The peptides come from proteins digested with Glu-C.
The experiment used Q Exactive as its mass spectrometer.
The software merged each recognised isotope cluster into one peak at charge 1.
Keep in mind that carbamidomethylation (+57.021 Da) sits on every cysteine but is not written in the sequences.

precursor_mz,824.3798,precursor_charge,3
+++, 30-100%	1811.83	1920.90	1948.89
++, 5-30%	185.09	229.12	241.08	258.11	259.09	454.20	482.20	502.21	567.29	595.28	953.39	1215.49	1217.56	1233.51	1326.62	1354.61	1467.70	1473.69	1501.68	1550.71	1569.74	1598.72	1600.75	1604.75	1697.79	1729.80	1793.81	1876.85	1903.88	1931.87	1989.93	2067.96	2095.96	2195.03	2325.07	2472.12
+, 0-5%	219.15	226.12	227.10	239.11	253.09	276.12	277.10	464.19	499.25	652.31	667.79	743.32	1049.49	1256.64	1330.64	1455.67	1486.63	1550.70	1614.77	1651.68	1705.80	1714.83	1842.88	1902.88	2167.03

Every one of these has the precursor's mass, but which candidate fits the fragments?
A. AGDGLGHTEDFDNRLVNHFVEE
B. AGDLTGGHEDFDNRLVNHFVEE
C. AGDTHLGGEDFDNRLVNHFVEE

Answer: C, AGDTHLGGEDFDNRLVNHFVEE. How many b and y ions match? 11 for A, 11 for B and 16 for C.

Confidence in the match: firm
Peaks accounted for: 229.12 (int VE); 239.11 (int TH); 259.09 (y2-H2O); 277.10 (y2); 454.20 (a5); 464.19 (b5-H2O); 482.20 (b5); 567.29 (a6); 595.28 (b6); 652.31 (b7); 743.32 (b14(2+)); 953.39 (b10); 1215.49 (b12); 1256.64 (y10); 1598.72 (b15); 1697.79 (b16); 1793.81 (b17-H2O); 1811.83 (b17); 1876.85 (y16); 1920.90 (a18); 1931.87 (b18-NH3); 1948.89 (b18); 1989.93 (y17); 2067.96 (a19); 2095.96 (b19); 2167.03 (a20); 2195.03 (b20); 2325.07 (y20-H2O)